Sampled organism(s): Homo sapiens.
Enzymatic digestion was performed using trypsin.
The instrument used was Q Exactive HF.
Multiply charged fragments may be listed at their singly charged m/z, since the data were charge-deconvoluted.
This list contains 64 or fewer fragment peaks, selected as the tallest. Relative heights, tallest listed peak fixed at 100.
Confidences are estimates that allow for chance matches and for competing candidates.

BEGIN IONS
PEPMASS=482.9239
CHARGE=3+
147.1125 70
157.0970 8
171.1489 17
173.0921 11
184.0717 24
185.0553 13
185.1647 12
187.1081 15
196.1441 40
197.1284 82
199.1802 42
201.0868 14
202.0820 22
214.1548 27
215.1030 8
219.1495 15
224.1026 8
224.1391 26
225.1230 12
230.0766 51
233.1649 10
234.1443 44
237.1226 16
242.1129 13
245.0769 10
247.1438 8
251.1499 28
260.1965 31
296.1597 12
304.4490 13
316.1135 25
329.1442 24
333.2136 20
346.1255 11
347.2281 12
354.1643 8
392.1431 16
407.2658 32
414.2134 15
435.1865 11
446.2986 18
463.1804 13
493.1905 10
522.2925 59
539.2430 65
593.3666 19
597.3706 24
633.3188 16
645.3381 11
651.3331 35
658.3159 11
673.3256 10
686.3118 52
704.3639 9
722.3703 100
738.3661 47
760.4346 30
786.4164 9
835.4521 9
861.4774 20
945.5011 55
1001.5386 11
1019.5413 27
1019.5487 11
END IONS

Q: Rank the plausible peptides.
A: NDVVGTTYLHLSK
Assignment confidence: 0.99

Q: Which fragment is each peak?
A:
y1: 147.1125
y2: 234.1443
y3: 347.2281
y5: 597.3706
y6: 760.4346
y7: 861.4774
y9: 1019.5487
b2: 230.0766
b3: 329.1442
y8-NH3: 945.5011
y9-H2O: 1001.5386
a2: 202.0820
YLH internal: 414.2134

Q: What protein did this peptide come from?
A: Myoferlin (MYOF, Q9NZM1), residues 451 to 463.

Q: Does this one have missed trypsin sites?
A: Count: 0.

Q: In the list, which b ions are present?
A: b2 and b3.

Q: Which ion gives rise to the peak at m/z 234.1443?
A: m/z: 234.1443 | Ion: y2 | Description: the last 2 residues (SK), charge 1+